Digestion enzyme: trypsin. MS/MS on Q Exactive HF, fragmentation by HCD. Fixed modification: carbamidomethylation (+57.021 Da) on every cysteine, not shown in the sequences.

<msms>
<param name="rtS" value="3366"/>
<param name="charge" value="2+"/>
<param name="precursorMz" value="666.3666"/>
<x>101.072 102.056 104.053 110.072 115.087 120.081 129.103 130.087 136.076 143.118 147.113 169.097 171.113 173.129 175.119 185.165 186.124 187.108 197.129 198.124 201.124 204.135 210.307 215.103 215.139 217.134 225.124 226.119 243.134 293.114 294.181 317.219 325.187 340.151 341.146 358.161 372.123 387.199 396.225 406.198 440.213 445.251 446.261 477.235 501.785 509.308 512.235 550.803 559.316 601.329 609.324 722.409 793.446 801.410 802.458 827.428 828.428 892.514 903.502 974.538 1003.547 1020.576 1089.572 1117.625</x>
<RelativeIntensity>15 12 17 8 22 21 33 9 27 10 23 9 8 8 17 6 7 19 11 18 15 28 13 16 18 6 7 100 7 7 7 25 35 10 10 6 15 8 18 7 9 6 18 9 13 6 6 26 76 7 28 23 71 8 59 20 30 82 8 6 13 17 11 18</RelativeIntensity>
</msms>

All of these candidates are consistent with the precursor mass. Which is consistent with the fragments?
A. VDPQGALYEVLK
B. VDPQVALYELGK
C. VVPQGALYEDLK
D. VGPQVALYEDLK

It is B, VDPQVALYELGK. The matched b and y ions number 7 for A, 13 for B, 1 for C and 1 for D.

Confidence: secure
Assigned peaks: 101.072 imm(Q), 102.056 imm(E), 129.103 y1-H2O, 130.087 y1-NH3, 136.076 imm(Y), 143.118 int(VA-CO), 147.113 y1, 171.113 int(VA), 186.124 y2-H2O, 187.108 a2, 198.124 int(PQ-CO), 204.135 y2, 215.103 b2, 215.139 int(EL-CO), 225.124 int(EL-H2O), 226.119 int(PQ), 243.134 int(EL), 293.114 int(YE), 317.219 y3, 325.187 int(PQV), 341.146 int(DPQ), 396.225 int(PQVA), 406.198 int(LYE), 440.213 b4, 446.261 y4, 477.235 int(ALYE), 501.785 y9-H2O 2+, 509.308 int(PQVAL), 550.803 y10-NH3 2+, 559.316 y10 2+, 609.324 y5, 722.409 y6, 793.446 y7, 892.514 y8, 1003.547 y9-NH3, 1020.576 y9, 1117.625 y10